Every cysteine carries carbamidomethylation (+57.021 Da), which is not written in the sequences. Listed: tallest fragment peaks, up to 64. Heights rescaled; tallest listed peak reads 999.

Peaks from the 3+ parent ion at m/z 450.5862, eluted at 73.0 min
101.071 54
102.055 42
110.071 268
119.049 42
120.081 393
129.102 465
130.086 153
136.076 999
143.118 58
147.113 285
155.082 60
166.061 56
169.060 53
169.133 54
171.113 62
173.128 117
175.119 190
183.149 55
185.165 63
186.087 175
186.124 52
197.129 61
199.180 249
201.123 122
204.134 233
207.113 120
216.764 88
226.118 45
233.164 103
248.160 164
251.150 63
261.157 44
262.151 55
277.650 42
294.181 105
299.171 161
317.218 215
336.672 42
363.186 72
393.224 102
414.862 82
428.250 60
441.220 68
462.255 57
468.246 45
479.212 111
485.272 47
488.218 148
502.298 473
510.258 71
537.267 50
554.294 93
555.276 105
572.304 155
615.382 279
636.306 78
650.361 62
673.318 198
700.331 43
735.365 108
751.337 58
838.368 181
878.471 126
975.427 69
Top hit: KLENSYLGQIGK
Match probability: 99%
PTMs: none
Calculated mass: 1348.7351 Da
Error: +1.3 ppm
Cleavages seen: 7 of 11
Observed mass: 1348.737 Da
Order not fixed by the main ion series: K1-N4, G8-Q9
Identified fragments:
ion	m/z
Q immonium	101.071
E immonium	102.055
y1-H2O	129.102
y1-NH3	130.086
Y immonium	136.076
y1	147.113
y2-H2O	186.124
y2	204.134
b5-H2O++	277.650
internal-LGQ	299.171
y3	317.218
y4-NH3	428.250
b4-NH3	468.246
b4	485.272
y5	502.298
b5-H2O	554.294
b5-NH3	555.276
b5	572.304
y6	615.382
b6	735.365

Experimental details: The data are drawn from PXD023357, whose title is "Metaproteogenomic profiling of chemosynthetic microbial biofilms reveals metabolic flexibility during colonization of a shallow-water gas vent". Metaproteogenomic study of filamentous chemosynthetic microbial biofilms at a shallow-water CO2/H2S gas vent, comparing a young biofilm (grown 4 days on glass slides) with an established filament community on rocks. One sample of each stage was analysed by label-free metaproteomics, with metagenomes used for protein identification. Sample conditions: organism: microbial mat metagenome (Epsilon- and Gammaproteobacteria); material: filamentous microbial biofilm; setting: shallow-water marine gas vent, about 3 m depth; extract: total protein, Laemmli buffer and urea, in-gel trypsin digest; method: label-free nanoLC-MS/MS, C18, Q Exactive HF, data-dependent acquisition. Proteins were subjected to digestion with trypsin.